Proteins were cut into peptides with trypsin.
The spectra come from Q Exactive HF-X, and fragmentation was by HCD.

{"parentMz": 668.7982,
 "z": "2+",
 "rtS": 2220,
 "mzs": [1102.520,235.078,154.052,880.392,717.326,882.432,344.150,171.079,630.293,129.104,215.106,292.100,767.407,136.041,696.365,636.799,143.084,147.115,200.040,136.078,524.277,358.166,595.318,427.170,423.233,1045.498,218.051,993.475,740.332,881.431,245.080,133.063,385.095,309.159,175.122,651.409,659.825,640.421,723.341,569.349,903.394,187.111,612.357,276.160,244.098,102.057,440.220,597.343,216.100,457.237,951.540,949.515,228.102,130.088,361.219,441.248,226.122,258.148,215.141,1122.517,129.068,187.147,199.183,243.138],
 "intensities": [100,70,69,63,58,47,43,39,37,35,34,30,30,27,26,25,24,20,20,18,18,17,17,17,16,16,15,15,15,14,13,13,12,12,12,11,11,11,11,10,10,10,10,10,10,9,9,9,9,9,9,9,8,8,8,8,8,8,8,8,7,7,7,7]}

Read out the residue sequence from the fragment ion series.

The neutral mass is 1335.582 Da for the 2+ precursor at m/z 668.7982.

y series | from C-terminus | start H2O + H+ (19.018):
y1 147.115: +128.097 = K
y2 276.160: +129.045 = E
y3 423.233: +147.073 = F
y4 524.277: +101.044 = T
y5 595.318: +71.041 = A
y6 696.365: +101.047 = T
y7 767.407: +71.042 = A
y8 882.432: +115.025 = D
y9 1045.498: +163.066 = Y
y10 1102.520: +57.022 = G
Step from the last y ion to MH+: 234.07 = possibly M(+15.99) + S (order not shown)

In the b series, reading runs from the N-terminus and begins at a proton (1.007):
b2 235.078: +234.071 = possibly M(+15.99) + S (order not shown)
b3 292.100: +57.022 = G

From these steps alone: <gap 234.071>GYDATATFEK.

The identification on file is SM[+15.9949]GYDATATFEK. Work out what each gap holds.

SM[+15.9949] accounts for the 234.071 gap (calc. 234.067).
Whole peptide: calculated 1335.565 Da, measured 1335.582.

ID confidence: 99%
Labelled peaks: {"imm E": 102.057, "y1-H2O+": 129.104, "y1-NH3+": 130.088, "imm Y": 136.078, "y1+": 147.115, "b2-CH4SO+": 171.079, "b3-CH4SO+": 228.102, "b2+": 235.078, "y2-H2O+": 258.148, "y2+": 276.160, "b3+": 292.100, "y3+": 423.233, "y4+": 524.277, "y5+": 595.318, "precursor-CH4SO++": 636.799, "y6+": 696.365, "y7+": 767.407, "y8+": 882.432, "y9+": 1045.498, "y10+": 1102.520}
Probable second peptide in the scan: VDELYSPENDR/2 at m/z 668.81, with y1+ 175.122, b2+ 215.106, b3+ 344.150, b4+ 457.237, y5+ 630.293, y6+ 717.326, y7+ 880.392, y8+ 993.475, y9+ 1122.517